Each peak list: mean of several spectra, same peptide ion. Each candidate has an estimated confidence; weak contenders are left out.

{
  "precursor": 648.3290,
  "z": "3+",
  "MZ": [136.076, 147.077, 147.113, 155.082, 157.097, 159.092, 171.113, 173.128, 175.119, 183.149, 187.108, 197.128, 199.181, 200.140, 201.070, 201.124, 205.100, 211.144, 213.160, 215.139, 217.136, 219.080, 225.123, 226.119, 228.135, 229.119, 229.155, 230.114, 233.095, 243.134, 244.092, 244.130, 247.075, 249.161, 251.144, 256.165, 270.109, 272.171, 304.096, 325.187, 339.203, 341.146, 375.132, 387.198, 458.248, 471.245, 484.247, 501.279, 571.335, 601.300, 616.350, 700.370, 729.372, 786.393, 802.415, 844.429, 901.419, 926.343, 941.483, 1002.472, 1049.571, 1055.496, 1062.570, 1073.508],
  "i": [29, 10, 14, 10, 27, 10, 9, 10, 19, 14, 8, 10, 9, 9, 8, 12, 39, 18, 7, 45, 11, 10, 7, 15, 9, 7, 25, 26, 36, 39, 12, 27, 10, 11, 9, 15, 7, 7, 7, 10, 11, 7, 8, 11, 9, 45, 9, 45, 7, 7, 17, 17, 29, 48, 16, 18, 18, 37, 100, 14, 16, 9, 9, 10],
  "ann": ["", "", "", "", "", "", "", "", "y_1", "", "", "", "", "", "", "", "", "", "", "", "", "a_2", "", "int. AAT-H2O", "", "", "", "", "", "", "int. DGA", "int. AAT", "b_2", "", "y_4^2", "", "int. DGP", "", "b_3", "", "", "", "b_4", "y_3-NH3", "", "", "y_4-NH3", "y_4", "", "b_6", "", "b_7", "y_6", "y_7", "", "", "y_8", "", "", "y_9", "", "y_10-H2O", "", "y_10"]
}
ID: MDGAILVVAATDGPMPQTR (confidence 99%)
PTMs: none; Elemental formula: C82H139N23O27S2; Share of listed intensity explained: 30%; Cleavages seen: 12 of 18

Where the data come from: Sample from Escherichia coli. The peptide ions were fragmented by HCD.